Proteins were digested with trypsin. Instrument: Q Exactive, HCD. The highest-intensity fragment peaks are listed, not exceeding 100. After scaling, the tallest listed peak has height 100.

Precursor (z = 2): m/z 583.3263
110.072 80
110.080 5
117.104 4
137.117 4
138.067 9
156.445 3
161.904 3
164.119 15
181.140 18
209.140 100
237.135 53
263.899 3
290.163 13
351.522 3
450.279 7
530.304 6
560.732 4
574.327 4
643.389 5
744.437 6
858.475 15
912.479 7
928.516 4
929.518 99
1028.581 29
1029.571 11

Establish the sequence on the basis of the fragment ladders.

Charge 2+ and m/z 583.3263 put the neutral mass of the precursor at 1164.638 Da.

y ladder, read from the C-terminal end, beginning with water plus a proton (19.018):
y1 181.140: +162.122 = R(+6.02)
y? 530.304: +349.164 = an unresolved gap
y? 643.389: +113.085 = L/I
y? 744.437: +101.048 = T
y? 858.475: +114.038 = N
y? 929.518: +71.043 = A
y? 1028.581: +99.063 = V
Subtract the last y ion from the whole peptide (MH+): 137.06 = H

That gives HVANTL{349.164}R(+6.02); these steps do not settle the rest. L = Leu or Ile.

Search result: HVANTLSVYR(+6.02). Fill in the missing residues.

349.164: SVY, 349.164 by calculation
The whole peptide comes to 1164.635 Da, against 1164.638 measured.

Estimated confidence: 0.99
Peak assignments: 209.140 (a2), 929.518 (y8), 110.072 (immonium H), 237.135 (b2), 1028.581 (y9), 181.140 (y1), 858.475 (y7), 290.163 (b3-H2O), 744.437 (y6), 530.304 (y4), 643.389 (y5)